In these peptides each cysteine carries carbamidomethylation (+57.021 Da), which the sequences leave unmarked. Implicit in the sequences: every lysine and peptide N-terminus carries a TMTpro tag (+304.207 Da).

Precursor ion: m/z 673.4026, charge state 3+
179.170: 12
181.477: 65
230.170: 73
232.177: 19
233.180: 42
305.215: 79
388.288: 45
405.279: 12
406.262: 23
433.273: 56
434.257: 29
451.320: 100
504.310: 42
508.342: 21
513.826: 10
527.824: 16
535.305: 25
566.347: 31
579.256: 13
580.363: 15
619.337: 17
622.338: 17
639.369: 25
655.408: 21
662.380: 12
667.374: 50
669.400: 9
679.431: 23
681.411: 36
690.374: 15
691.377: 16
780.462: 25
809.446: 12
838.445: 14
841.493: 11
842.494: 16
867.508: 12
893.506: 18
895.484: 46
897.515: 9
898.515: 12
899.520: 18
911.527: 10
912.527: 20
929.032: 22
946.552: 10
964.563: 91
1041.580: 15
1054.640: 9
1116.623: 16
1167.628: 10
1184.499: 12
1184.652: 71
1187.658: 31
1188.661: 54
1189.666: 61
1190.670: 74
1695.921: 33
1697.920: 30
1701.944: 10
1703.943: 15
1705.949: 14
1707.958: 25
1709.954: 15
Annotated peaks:
  451.320 y1+ +K
  580.363 y2+ +E
  681.411 y3+ +T
  867.508 y5+ +SV
  434.257 y5++
  964.563 y6+ +P
  406.262 b1+ +T
  535.305 b2+ +E
  622.338 b3+ +S
  1054.640 b4+ +K
  527.824 b4++
  669.400 b7++ +PSV
  946.552 y6-H2O+
  305.215 cleaved tag
First choice: TESKPSVTEK
How sure: almost certain
Elemental formula: C70[13C]21H155N15[15N]6O28
Matched intensity: 26%
Cleavages seen: 8 of 9
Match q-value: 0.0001
Protein: Microtubule-associated protein 1B (Map1b, P14873)
Order not fixed by the main ion series: S6-V7

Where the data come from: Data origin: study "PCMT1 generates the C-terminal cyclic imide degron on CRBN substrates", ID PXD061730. Organisms in this study: Homo sapiens and Mus musculus. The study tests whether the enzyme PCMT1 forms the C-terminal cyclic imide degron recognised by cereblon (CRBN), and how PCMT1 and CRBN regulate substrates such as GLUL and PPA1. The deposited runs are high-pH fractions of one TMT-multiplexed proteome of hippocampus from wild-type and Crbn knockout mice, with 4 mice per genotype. Sample conditions: run type: fraction series; material: hippocampus; tmt channels: wild type and Crbn knockout mice (4 each); fraction: 7. Digestion: trypsin. Instrument used: Orbitrap Eclipse. Fragmentation used: HCD.